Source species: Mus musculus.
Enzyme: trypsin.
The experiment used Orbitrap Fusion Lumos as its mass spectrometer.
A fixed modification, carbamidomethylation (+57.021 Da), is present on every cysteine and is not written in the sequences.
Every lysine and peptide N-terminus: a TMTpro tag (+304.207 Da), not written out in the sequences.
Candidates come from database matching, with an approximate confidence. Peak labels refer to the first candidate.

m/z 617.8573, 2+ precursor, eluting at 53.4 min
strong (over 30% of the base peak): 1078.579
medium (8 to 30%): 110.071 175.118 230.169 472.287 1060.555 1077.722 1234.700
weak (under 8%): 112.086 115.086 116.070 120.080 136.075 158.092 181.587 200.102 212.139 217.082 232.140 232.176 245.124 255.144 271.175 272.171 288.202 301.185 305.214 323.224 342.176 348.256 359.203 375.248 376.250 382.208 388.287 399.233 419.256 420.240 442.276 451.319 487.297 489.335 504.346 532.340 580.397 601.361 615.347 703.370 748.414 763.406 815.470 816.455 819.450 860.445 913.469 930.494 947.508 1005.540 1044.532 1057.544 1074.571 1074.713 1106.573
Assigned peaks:
m/z 175.12: y1
m/z 288.20: y2
m/z 487.30: y4
m/z 816.46: y7
m/z 419.26: b1
m/z 748.41: b4
m/z 947.51: b6
m/z 158.09: y1-NH3
m/z 271.18: y2-NH3
m/z 1234.70: precursor
m/z 112.09: imm(R-NH3)
m/z 305.21: whole tag
Candidates:
#1 NSELQALR (confidence 85%)
#2 NSELAQLR (confidence 5%)
Elemental formula: C46[13C]7H92N14[15N]2O17
Intensity explained: 20%
Protein's organism: Mus musculus